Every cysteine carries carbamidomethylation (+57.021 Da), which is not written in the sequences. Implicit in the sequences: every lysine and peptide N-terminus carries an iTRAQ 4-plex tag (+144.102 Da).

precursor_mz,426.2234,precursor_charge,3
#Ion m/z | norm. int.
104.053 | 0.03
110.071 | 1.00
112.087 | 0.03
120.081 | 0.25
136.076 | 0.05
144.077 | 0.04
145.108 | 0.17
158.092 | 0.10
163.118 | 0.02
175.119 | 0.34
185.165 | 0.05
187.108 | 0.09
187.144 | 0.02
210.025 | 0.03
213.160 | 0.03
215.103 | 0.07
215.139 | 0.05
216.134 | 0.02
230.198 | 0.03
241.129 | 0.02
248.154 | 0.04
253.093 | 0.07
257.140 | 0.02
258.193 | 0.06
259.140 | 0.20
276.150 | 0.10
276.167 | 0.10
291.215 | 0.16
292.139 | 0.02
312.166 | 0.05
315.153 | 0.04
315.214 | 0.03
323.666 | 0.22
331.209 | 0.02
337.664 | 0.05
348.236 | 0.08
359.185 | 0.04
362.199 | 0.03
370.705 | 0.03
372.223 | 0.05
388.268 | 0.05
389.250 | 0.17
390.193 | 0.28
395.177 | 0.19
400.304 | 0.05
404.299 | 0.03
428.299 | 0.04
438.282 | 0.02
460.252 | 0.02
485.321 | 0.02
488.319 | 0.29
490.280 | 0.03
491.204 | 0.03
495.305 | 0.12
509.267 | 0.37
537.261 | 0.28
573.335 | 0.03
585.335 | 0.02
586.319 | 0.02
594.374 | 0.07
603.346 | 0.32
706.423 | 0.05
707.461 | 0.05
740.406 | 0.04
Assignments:
175.119,y1
276.167,y2
389.250,y3
488.319,y4
603.346,y5
740.406,y6
370.705,y6++
276.150,b1
390.193,b2
537.261,b3
337.664,b4++
395.177,b5++
158.092,y1-NH3
259.140,y2-NH3
372.223,y3-NH3
585.335,y5-H2O
586.319,y5-NH3
248.154,a1
362.199,a2
509.267,a3
185.165,VI-CO internal
187.108,DV-CO internal
187.144,IT-CO internal
213.160,VI internal
215.103,DV internal
215.139,IT internal
253.093,HD internal
104.053,immonium M
110.071,immonium H
112.087,immonium R-NH3
120.081,immonium F
145.108,whole tag
Likeliest peptide: MNFHDVITR [secure, 99%]
PTMs: only the fixed ones
Formula: C53[13C]3H89N16[15N]O15S
Precursor error: -2.5 ppm
Protein: Dynein regulatory complex protein 9 (Iqcg, Q80W32)
Measured neutral mass: 1275.648 Da

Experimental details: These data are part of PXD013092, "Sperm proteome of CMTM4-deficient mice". Source species: Mus musculus. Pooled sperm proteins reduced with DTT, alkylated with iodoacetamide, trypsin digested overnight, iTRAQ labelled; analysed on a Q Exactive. Sample conditions: material: sperm; itraq mix: Cmtm4 knockout and wild type. The sample was digested using trypsin. MS/MS acquired on Q Exactive.